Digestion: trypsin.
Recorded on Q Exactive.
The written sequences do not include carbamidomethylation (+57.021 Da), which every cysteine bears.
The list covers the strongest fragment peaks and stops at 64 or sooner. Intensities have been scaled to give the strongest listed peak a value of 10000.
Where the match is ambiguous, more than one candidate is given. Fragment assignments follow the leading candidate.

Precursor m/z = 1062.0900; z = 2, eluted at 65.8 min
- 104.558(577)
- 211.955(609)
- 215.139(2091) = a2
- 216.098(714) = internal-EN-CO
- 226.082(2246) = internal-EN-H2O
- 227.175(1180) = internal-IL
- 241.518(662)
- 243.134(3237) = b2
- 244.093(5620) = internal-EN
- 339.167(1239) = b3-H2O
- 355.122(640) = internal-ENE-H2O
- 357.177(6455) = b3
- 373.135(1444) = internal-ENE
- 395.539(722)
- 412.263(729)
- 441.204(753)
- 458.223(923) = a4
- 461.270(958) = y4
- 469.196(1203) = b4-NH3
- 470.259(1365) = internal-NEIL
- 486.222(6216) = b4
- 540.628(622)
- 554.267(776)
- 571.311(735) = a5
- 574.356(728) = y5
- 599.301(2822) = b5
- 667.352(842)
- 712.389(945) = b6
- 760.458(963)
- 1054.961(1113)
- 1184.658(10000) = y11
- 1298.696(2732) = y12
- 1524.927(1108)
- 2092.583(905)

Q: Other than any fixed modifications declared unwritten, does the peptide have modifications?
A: Nope.

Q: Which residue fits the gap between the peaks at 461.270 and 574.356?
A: The separation is 113.086, consistent with leucine or isoleucine (L/I) at residue mass 113.084.

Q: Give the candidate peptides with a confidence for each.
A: IENEILINPSLQANLNSLK
Conf.: firm

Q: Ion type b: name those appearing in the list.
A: b2, b3, b4, b5 and b6.

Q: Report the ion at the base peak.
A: The m/z 1184.658 peak is y11, meaning the last 11 residues (PSLQANLNSLK), charge 1+.

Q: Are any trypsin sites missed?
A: Missed cleavages: none.

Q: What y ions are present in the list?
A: y4, y5, y11 and y12.